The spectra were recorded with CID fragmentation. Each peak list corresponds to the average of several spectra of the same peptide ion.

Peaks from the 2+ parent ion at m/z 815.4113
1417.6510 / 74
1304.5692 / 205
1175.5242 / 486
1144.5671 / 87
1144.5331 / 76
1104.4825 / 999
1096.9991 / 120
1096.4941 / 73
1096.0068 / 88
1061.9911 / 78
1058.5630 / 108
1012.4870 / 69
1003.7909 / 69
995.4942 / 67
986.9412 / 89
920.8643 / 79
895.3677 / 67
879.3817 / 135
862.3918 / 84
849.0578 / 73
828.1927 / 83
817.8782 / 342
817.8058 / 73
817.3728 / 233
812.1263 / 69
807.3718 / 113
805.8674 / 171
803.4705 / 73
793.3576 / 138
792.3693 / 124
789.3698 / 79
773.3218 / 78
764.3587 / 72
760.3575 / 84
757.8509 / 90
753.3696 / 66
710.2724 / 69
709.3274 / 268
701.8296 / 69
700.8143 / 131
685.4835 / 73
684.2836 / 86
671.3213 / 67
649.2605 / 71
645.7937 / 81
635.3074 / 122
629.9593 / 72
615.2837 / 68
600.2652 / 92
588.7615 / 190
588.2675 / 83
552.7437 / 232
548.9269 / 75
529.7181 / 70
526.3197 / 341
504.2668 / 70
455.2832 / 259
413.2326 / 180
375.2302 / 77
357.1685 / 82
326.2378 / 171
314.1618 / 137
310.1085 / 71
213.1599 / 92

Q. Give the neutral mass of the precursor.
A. By the relation M = (m/z − 1.00728) × 2, M is 1628.808 Da.

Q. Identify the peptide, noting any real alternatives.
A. VILEAPQDEMELSR
Estimated confidence: 99%

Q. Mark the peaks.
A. 1104.4825 is y9, 1175.5242 is y10, 526.3197 is b5, 709.3274 is y12++, 455.2832 is b4, 552.7437 is y9++, 1304.5692 is y11, 326.2378 is b3, 879.3817 is y7, 700.8143 is y12-NH3++, 635.3074 is y5, 213.1599 is b2, 588.2675 is y10++, 375.2302 is y3, 1417.6510 is y12, 764.3587 is y6, 504.2668 is y4, 995.4942 is b9

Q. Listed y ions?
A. y3, y4, y5, y6, y7, y9, y10, y11 and y12.

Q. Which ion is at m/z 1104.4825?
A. The identity of the m/z 1104.4825 peak is y9: the last 9 residues (PQDEMELSR), charge 1+.

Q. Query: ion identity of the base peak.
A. The ion y9 accounts for m/z 1104.4825: the last 9 residues (PQDEMELSR), charge 1+.